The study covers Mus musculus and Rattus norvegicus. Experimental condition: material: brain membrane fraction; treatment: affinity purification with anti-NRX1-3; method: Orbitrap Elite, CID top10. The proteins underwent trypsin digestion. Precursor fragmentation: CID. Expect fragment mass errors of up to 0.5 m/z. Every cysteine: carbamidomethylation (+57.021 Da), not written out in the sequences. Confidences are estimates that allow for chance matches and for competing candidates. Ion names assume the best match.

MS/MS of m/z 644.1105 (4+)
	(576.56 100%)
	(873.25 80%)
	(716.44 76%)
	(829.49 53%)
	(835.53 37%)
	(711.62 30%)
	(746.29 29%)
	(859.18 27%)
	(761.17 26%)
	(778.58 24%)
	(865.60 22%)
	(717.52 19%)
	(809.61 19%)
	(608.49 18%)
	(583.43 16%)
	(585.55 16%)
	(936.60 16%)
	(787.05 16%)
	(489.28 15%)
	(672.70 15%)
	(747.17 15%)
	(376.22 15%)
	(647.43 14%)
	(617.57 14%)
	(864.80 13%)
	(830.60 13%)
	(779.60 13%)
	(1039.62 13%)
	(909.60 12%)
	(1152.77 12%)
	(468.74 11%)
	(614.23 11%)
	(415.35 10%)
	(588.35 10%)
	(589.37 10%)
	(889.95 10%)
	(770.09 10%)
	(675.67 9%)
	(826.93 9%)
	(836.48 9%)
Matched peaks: y3 at 376.22 | y4 at 489.28 | y5 at 576.56 | y6 at 647.43 | y14++ at 711.62 | b6 at 716.44 | b6 13C at 717.52 | b14-H2O++ at 761.17 | b14++ at 770.09 | y7 at 778.58 | y7 13C at 779.60 | b7 at 829.49 | b7 13C at 830.60 | y8 at 835.53 | y8 13C at 836.48 | y17++ at 873.25 | b8-NH3 at 909.60 | y9 at 936.60 | b9 at 1039.62 | b10 at 1152.77
Peptide matches: {"MLQMLVLPLIVSSLVTGMASLDNK": "very strong, 99%"}
Chemical formula: C114H201N27O33S3
Calculated mass: 2572.4042 Da
Share of listed intensity explained: 66%
Bonds covered: 12 of 23
Observed mass: 2572.413 Da
Order taken from the database: M1-V6, P8-L9, V11-L14, D22-K24